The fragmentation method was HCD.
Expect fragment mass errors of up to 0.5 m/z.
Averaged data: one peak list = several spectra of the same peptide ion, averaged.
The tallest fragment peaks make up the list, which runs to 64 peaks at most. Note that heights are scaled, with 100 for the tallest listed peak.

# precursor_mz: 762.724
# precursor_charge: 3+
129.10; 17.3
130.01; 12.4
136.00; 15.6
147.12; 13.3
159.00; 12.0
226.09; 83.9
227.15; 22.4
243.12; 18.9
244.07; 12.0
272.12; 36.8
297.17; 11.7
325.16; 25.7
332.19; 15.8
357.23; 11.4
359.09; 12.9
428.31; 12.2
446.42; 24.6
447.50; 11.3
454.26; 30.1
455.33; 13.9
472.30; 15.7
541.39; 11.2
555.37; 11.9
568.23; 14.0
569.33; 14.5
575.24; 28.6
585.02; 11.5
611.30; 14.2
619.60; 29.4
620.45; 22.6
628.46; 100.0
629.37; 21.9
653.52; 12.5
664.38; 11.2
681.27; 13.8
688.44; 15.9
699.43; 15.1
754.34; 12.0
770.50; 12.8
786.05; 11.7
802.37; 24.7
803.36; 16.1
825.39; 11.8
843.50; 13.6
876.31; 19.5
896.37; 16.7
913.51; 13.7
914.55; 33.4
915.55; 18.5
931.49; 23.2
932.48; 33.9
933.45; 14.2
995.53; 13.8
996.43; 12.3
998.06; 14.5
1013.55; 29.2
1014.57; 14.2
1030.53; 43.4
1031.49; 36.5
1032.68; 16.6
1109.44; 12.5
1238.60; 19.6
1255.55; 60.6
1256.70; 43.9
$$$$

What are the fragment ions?
147.12: y_1; 332.19: y_3; 575.24: y_5; 688.44: y_6; 802.37: y_7; 931.49: y_8; 1030.53: y_9; 1255.55: y_11; 628.46: y_11^2; 159.00: b_2; 272.12: b_3; 472.30: b_5; 932.48: b_11; 454.26: b_5-H2O; 699.43: b_8-H2O; 357.23: a_4; 1013.55: b_12-H2O or y_9-NH3; 1238.60: b_14-H2O or y_11-NH3; 803.36: y_7 iso1; 933.45: b_11 iso1; 1256.70: y_11 iso1

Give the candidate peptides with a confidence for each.
TGLLSSSAASGVPQVENLENKGQ [confident]